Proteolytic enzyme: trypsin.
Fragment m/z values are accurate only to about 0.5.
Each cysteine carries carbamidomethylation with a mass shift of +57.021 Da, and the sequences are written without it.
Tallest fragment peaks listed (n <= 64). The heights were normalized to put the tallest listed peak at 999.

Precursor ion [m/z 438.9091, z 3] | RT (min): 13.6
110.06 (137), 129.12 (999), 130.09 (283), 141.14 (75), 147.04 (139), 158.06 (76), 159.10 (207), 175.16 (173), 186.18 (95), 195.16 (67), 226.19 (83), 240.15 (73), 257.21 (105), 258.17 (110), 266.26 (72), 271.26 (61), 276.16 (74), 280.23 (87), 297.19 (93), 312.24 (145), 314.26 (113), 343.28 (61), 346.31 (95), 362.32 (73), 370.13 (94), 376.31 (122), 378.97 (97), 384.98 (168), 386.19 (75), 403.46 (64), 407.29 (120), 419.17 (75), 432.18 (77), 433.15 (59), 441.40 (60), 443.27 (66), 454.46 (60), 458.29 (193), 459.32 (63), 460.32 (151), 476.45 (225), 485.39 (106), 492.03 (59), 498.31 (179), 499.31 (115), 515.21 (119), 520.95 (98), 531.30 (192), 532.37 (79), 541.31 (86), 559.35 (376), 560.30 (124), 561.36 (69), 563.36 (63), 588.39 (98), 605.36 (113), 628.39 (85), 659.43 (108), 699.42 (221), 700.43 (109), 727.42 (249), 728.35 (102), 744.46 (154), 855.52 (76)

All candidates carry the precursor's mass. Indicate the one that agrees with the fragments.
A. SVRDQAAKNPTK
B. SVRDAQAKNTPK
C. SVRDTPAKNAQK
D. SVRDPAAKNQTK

C: SVRDTPAKNAQK.

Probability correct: 99%
Peaks accounted for: 129.12 y1-H2O | 147.04 y1 | 159.10 a2 | 257.21 y2-H2O | 258.17 y2-NH3 | 343.28 b3 | 346.31 y3 | 378.97 y7++ | 443.27 y4-NH3 | 458.29 b4 | 459.32 b4 M+1 | 460.32 y4 | 476.45 b9-H2O++ | 485.39 b9++ | 520.95 b10++ | 531.30 a5 | 541.31 b5-H2O | 559.35 b5 | 560.30 b5 M+1 | 588.39 y5 | 659.43 y6 | 727.42 b7 | 728.35 b7 M+1 | 855.52 b8